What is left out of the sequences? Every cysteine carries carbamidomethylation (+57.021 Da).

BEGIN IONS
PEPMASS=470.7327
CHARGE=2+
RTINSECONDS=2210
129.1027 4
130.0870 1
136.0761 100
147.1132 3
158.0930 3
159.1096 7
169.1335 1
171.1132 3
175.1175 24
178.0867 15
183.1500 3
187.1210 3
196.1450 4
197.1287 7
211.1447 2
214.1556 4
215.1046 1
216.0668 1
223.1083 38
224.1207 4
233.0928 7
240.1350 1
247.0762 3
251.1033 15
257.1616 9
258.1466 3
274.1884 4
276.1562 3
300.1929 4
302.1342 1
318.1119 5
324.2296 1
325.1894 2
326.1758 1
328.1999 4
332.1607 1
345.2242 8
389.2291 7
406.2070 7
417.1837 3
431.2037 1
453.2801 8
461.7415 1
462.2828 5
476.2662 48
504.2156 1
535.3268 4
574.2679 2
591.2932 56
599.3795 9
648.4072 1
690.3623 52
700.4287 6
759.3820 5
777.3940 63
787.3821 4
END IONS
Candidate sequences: {"YSVDMAVR": "99%"}
PTMs: none | Elemental formula: C40H65N11O13S | Calculated monoisotopic mass: 939.4484 Da | Precursor error: +2.6 ppm | Cleavages seen: 7 of 7 | Protein match: Delta-aminolevulinic acid dehydratase (hemB, Q57DZ2) | Residues: 74-81 | Taxon: Brucella abortus | Precursor neutral mass: 939.451 Da
Assignments:
- immonium Y, 136.0761
- y1-NH3, 158.0930
- int. AV, 171.1132
- y1, 175.1175
- int. VD, 215.1046
- a2, 223.1083
- b2-H2O, 233.0928
- int. DM, 247.0762
- b2, 251.1033
- y2-NH3, 257.1616
- y2, 274.1884
- int. SVD, 302.1342
- int. DMA, 318.1119
- y3-NH3, 328.1999
- b3-H2O, 332.1607
- y3, 345.2242
- int. VDMA, 417.1837
- y4, 476.2662
- y5-NH3, 574.2679
- y5, 591.2932
- y6, 690.3623
- y7-H2O, 759.3820
- y7, 777.3940

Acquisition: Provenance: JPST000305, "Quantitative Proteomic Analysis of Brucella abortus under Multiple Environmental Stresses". The sample was prepared from Brucella abortus. Recorded for this sample: strain: 104-M; material: cells. The digestion used trypsin. The peptides were measured on Q Exactive.